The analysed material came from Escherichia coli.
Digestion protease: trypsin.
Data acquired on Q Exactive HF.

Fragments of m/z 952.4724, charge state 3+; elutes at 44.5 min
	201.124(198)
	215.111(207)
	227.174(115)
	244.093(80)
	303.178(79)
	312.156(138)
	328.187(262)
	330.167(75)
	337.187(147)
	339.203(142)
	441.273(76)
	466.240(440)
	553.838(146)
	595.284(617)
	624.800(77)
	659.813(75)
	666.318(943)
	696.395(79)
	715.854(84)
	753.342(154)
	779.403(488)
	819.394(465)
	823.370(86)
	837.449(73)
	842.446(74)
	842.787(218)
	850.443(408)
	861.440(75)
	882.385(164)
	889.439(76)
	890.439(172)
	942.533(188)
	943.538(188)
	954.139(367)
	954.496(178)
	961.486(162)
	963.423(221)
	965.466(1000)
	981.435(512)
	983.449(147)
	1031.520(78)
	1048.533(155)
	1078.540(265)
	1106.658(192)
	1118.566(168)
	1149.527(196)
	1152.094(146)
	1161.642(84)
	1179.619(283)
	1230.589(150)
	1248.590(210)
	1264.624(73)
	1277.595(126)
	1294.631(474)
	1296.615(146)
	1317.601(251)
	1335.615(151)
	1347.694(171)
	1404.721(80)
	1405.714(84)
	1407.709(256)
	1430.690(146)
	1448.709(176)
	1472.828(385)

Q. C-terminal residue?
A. R (arginine).

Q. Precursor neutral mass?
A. 2854.395 Da, the result of (m/z minus 1.00728) times 3.

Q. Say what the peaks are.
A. 303.178 y2 | 466.240 y3 | 595.284 y4 | 666.318 y5 | 779.403 y6 | 850.443 y7 | 965.466 y8 | 1078.540 y9 | 1179.619 y10 | 1294.631 y11 | 1407.709 y12 | 823.370 b7 | 981.435 b9 | 1149.527 b11 | 1248.590 b12 | 1335.615 b13 | 1448.709 b14 | 1277.595 y11-NH3 | 963.423 b9-H2O | 1230.589 b12-H2O | 1317.601 b13-H2O | 1430.690 b14-H2O | 201.124 int(SL) | 227.174 int(LL) | 312.156 int(LDT-H2O) | 330.167 int(LDT) | 339.203 int(APAV)

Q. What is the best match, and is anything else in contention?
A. LGYSWTDSAPAVSLLDTLDALAEYQR
Reliability: almost certain

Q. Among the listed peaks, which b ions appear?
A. b7, b9, b11, b12, b13 and b14.

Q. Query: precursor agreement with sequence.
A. The calculated value is m/z 952.4748, and the resulting error is -2.5 ppm.

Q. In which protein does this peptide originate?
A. Protein tas (tas, P0A9T4), residues 144 to 169.